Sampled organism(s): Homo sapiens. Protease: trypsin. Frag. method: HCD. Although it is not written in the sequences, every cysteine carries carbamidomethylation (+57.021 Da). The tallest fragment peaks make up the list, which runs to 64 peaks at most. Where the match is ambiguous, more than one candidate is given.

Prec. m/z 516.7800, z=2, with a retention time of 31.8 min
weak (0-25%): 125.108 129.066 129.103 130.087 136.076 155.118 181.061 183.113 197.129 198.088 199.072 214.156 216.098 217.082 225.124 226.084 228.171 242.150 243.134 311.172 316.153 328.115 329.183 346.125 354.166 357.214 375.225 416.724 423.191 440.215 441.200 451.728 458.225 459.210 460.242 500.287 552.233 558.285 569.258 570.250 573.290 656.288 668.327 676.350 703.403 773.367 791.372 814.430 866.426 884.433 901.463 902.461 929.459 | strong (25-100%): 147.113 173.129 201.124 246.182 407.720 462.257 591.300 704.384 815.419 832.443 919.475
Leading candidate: LSQLESQ(+0.98)VK - 90%
Mods: deamidation on Q7
Monoisotopic mass: 1031.5499 Da
Precursor error: -4.3 ppm
Protein match: Cyclic nucleotide-gated channel alpha-3 (CNGA3, Q16281)
Measured neutral mass: 1031.545 Da
Annotated peaks:
ion	m/z
y1	147.113
y2	246.182
y3	375.225
y4	462.257
y5	591.300
y6	704.384
y7	832.443
y7 2+	416.724
y8	919.475
y8 2+	460.242
b2	201.124
b3	329.183
y1-H2O	129.103
y1-NH3	130.087
y2-H2O	228.171
y3-H2O	357.214
y5-H2O	573.290
y7-H2O	814.430
y7-NH3	815.419
y7-H2O 2+	407.720
y8-H2O	901.463
y8-NH3 2+	451.728
b2-H2O	183.113
b3-H2O	311.172
a2	173.129
internal-SQ-H2O	198.088
internal-ES-H2O	199.072
internal-QL-CO	214.156
internal-SQ	216.098
internal-ES	217.082
internal-LE-H2O	225.124
internal-QL	242.150
internal-LE	243.134
internal-SQ(+0.98)V	316.153
internal-ESQ(+0.98)-H2O	328.115
internal-ESQ(+0.98)	346.125
internal-SQLE	458.225
internal-LESQ(+0.98)	459.210
y8-H2O M+1	902.461